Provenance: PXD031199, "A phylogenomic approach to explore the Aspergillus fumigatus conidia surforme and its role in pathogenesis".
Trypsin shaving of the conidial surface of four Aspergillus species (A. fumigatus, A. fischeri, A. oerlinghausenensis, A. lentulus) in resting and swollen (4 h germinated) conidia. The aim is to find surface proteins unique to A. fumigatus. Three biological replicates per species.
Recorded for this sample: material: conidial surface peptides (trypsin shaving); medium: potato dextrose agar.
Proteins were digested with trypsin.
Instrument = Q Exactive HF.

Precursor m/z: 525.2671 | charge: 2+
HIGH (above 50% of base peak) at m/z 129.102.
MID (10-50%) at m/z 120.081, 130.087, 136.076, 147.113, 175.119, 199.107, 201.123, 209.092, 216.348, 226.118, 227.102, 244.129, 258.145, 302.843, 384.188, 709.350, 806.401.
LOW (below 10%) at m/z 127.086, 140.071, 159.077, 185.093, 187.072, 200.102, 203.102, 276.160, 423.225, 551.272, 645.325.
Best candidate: KDPSAQFEK - 99%
PTMs: none
Molecular formula: C46H72N12O16
Mass error: +0.7 ppm
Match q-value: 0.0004
Order not fixed by the main ion series: K1-D2, S4-Q6, F7-E8
What each peak is:
imm(F): 120.081
y1-H2O: 129.102
y1-NH3: 130.087
y1: 147.113
b2-H2O: 226.118
b2-NH3: 227.102
b2: 244.129
y2-H2O: 258.145
internal-PSAQ: 384.188
y3: 423.225
y6: 709.350
y7: 806.401